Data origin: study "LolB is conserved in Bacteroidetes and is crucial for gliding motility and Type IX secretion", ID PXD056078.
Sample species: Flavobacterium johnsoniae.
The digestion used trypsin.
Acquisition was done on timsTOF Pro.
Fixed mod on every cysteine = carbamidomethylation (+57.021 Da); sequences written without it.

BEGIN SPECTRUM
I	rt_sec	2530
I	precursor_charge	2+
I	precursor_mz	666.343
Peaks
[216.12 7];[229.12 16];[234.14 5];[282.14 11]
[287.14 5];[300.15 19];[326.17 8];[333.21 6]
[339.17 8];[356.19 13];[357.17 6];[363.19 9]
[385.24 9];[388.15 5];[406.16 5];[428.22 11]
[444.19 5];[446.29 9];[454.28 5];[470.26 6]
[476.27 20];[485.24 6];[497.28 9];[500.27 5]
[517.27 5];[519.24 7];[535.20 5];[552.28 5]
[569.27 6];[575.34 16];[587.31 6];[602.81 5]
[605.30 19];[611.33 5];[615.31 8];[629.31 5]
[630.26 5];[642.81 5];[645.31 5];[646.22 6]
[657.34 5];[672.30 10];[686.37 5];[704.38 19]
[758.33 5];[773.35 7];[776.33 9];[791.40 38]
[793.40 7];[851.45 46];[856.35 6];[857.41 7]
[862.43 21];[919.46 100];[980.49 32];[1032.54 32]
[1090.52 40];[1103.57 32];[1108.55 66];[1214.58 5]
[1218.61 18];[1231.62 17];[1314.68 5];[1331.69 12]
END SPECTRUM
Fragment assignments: 229.12 (b2), 282.14 (b3-H2O), 300.15 (b3), 363.19 (y3), 444.19 (internal GAWE), 470.26 (b5), 476.27 (y4), 552.28 (y10²⁺), 587.31 (y5-H2O), 605.30 (y5), 657.34 (p-H2O²⁺), 791.40 (y6), 862.43 (y7), 919.46 (y8), 1032.54 (y9), 1103.57 (y10), 1218.61 (y11), 1331.69 (p)
Best candidate: IDALGAWEIDTK
Certainty: confident, 99%
Other possibilities: n/a
Modified residues: none
Molecular formula: C60H94N14O20
Theoretical neutral mass: 1330.6769 Da
Bond coverage: 9 of 11
Protein match: Energy-dependent translational throttle protein EttA (ettA, A0A1M5SNN9)
Order not fixed by the main ion series: D10-K12